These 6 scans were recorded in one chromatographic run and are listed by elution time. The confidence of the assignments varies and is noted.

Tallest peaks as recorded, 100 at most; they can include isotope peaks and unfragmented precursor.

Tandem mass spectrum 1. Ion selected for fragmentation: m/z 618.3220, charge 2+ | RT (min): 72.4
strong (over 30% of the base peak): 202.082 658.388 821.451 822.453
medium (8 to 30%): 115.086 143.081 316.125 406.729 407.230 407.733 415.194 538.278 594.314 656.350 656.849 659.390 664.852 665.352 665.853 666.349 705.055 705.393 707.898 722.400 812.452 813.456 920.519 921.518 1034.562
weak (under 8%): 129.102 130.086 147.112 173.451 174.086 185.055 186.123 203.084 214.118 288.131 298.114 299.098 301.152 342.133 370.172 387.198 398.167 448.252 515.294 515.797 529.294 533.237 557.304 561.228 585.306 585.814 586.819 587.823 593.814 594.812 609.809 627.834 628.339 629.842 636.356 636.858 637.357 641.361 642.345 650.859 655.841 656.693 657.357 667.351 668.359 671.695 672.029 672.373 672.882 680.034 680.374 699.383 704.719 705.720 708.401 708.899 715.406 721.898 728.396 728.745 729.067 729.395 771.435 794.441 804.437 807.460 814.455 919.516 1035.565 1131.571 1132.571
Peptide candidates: {"NSNVYPLSSVR": 0.99}
Error: -0.9 ppm | Neutral mass: 1234.629 Da
Labelled peaks:
| m/z | ion |
|---|---|
| 658.388 | y6 |
| 821.451 | y7 |
| 202.082 | b2 |
| 822.453 | y7+i |
| 659.390 | y6+i |
| 920.519 | y8 |
| 316.125 | b3 |
| 415.194 | b4 |
| 1034.562 | y9 |
| 921.518 | y8+i |
| 387.198 | a4 |
| 174.086 | a2 |
| 299.098 | b3-17 |
| 561.228 | b5-17 |
| 186.123 | int. NV-28 |
| 1035.565 | y9+i |
| 398.167 | b4-17 |
| 203.084 | b2+i |
| 448.252 | y4 |
| 214.118 | int. NV |
| 301.152 | int. SNV |
| 609.809 | prec-17^2 |
| 298.114 | b3-18 |
| 288.131 | a3 |
| 185.055 | b2-17 |
| 641.361 | y6-17 |

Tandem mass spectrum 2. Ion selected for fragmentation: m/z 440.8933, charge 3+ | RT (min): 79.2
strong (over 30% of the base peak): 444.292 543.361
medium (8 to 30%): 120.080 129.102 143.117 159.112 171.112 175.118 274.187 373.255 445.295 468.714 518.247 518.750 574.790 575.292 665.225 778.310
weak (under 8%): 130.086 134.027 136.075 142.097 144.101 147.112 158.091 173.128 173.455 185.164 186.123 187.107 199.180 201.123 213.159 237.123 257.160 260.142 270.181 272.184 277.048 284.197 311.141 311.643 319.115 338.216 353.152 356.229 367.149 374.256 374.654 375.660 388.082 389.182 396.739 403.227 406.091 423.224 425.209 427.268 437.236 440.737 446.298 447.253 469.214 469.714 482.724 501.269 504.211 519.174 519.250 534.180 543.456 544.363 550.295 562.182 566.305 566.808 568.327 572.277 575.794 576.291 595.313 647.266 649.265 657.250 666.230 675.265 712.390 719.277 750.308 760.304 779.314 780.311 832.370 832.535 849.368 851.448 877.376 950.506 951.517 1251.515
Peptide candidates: {"MKEDC[+58.0055]LVAVVR": 0.90}
Neutral mass: 1319.658 Da
Labelled peaks:
| m/z | ion |
|---|---|
| 444.292 | y4 |
| 543.361 | y5 |
| 778.310 | b6 |
| 373.255 | y3 |
| 143.117 | int. VA-28 |
| 175.118 | y1 |
| 274.187 | y2 |
| 445.295 | y4+i |
| 665.225 | b5 |
| 171.112 | int. VA |
| 257.160 | y2-17 |
| 406.091 | int. EDC[+58.0055] |
| 544.363 | y5+i |
| 185.164 | int. LV-28 |
| 779.314 | b6+i |
| 780.311 | b6+2i |
| 388.082 | int. EDC[+58.0055]-18 |
| 595.313 | y10^2 |
| 504.211 | b4 |
| 877.376 | b7 |
| 374.256 | y3+i |
| 519.174 | int. EDC[+58.0055]L |
| 446.298 | y4+2i |
| 270.181 | int. VAV |
| 760.304 | b6-18 |
| 666.230 | b5+i |
| 260.142 | b2 |
| 158.091 | y1-17 |
| 356.229 | y3-17 |
| 389.182 | b3 |
| 213.159 | int. LV |
| 427.268 | y4-17 |
| 272.184 | y5^2 |
| 284.197 | int. LVA |
| 277.048 | int. DC[+58.0055] |

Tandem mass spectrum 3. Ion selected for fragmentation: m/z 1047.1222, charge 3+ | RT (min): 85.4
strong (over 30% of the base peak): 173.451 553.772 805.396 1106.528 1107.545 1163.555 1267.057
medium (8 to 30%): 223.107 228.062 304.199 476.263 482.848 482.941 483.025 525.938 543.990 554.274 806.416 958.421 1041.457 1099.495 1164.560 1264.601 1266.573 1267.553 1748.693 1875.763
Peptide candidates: {"SYDNQGYDDRQYNGAQTGPGFSGGQGPFR": 0.60, "anything else": 0.40}
Neutral mass: 3138.345 Da
Labelled peaks:
| m/z | ion |
|---|---|
| 1106.528 | y11 |
| 1163.555 | y12 |
| 805.396 | y8 |
| 553.772 | y11^2 |
| 1264.601 | y13 |
| 1164.560 | y12+i |
| 1266.573 | y24^2 |
| 554.274 | y11^2+i |
| 223.107 | a2 |
| 1041.457 | prec-17^3 |
| 1875.763 | b16 |
| 476.263 | y4 |

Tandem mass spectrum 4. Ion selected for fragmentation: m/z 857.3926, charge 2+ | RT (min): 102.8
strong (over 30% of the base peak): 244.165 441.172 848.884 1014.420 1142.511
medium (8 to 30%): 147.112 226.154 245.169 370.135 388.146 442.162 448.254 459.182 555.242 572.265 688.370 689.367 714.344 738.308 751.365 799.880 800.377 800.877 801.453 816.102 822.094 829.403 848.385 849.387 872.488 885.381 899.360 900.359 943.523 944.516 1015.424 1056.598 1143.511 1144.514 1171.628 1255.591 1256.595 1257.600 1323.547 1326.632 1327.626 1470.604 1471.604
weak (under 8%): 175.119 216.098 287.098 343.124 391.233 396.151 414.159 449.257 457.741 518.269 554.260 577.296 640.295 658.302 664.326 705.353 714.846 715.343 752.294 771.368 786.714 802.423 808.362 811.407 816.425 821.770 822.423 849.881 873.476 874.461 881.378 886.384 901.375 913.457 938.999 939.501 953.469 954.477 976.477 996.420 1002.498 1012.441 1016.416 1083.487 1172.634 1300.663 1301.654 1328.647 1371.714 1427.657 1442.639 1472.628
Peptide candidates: {"DGNTAIKEFC[+58.0055]EGFPK": 0.90}
Neutral mass: 1712.771 Da
Labelled peaks:
| m/z | ion |
|---|---|
| 244.165 | y2 |
| 1142.511 | y9 |
| 1014.420 | y8 |
| 441.172 | b5-18 |
| 848.884 | prec-17^2 |
| 800.377 | y14^2+i |
| 1143.511 | y9+i |
| 799.880 | y14^2 |
| 1255.591 | y10 |
| 459.182 | b5 |
| 848.385 | prec-18^2 |
| 226.154 | y2-18 |
| 1470.604 | b13 |
| 885.381 | y7 |
| 800.877 | y14^2+2i |
| 1471.604 | b13+i |
| 448.254 | y4 |
| 1256.595 | y10+i |
| 849.387 | prec-17^2+i |
| 572.265 | b6 |
| 147.112 | y1 |
| 1015.424 | y8+i |
| 370.135 | b4-18 |
| 245.169 | y2+i |
| 714.344 | y12^2 |
| 555.242 | b6-17 |
| 1257.600 | y10+2i |
| 1144.514 | y9+2i |
| 1326.632 | y11 |
| 1323.547 | b12 |
| 388.146 | b4 |
| 829.403 | b8 |
| 1327.626 | y11+i |
| 738.308 | y6 |
| 714.846 | y12^2+i |
| 715.343 | y12^2+2i |
| 771.368 | y13^2 |
| 886.384 | y7+i |
| 849.881 | prec-17^2+2i |
| 287.098 | b3 |
| 976.477 | b9 |
| 391.233 | y3 |
| 554.260 | b6-18 |
| 449.257 | y4+i |
| 577.296 | y5 |
| 996.420 | y8-18 |
| 216.098 | int. NT |
Likely co-fragmented peptide: IGATAEDIAAIGITNQR (2+), giving y1 175.119, y4 518.269, b7 658.302, y6 688.370, y7 801.453, y8 872.488, b10 913.457, y9 943.523, y13 1371.714

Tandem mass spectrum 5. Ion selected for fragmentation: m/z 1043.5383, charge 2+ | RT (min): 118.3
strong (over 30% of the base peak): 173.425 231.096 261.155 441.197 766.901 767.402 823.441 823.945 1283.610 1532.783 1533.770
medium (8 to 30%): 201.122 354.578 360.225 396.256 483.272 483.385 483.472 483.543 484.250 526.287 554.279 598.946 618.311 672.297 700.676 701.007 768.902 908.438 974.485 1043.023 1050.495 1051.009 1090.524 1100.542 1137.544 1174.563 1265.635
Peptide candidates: {"[-17.0265]-QTLDIPGIKYENIEEVNK": 0.90}
Error: -0.5 ppm | Neutral mass: 2085.062 Da
Labelled peaks:
| m/z | ion |
|---|---|
| 766.901 | y13^2 |
| 441.197 | b4 |
| 767.402 | y13^2+i |
| 823.945 | y14^2+i |
| 823.441 | y14^2 |
| 1532.783 | y13 |
| 261.155 | y2 |
| 1265.635 | y10 |
| 1137.544 | y9 |
| 554.279 | b5 |
| 526.287 | a5 |
| 974.485 | y8 |
| 360.225 | y3 |
| 618.311 | y5 |

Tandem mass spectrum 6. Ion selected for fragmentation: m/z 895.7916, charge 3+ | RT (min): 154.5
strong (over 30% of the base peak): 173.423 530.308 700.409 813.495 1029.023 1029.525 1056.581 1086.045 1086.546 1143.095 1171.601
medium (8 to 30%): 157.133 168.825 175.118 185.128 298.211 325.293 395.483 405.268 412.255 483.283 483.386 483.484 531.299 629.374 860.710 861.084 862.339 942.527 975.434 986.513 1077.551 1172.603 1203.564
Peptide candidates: {"ALDSSSDGEIVEVLVDNEIAVQNLR": 0.90}
Error: +0.9 ppm | Neutral mass: 2684.353 Da
Labelled peaks:
| m/z | ion |
|---|---|
| 700.409 | y6 |
| 813.495 | y7 |
| 1171.601 | y10 |
| 530.308 | y4 |
| 1056.581 | y9 |
| 157.133 | a2 |
| 185.128 | b2 |
| 629.374 | y5 |
| 1172.603 | y10+i |
| 862.339 | b9 |
| 975.434 | b10 |
| 412.255 | int. IAVQ |
| 175.118 | y1 |
| 942.527 | y8 |

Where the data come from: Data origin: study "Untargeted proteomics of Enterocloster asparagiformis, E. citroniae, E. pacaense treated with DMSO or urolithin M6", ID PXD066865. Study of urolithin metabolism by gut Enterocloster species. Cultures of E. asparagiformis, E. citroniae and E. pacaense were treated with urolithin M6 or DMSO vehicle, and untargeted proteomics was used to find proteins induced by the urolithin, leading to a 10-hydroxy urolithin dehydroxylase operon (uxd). Anaerobic cultures treated 4 h with 50 µM urolithin M6 or DMSO; cells pelleted, PBS-washed, sonicated in Tris/NaCl lysis buffer with protease inhibitors; soluble proteins analysed by untargeted LC-MS/MS on an Orbitrap Fusion. Sample details: material: cell lysate; treatment: vehicle (DMSO); time: 4 h. The proteins underwent trypsin digestion. Instrument = Orbitrap Fusion.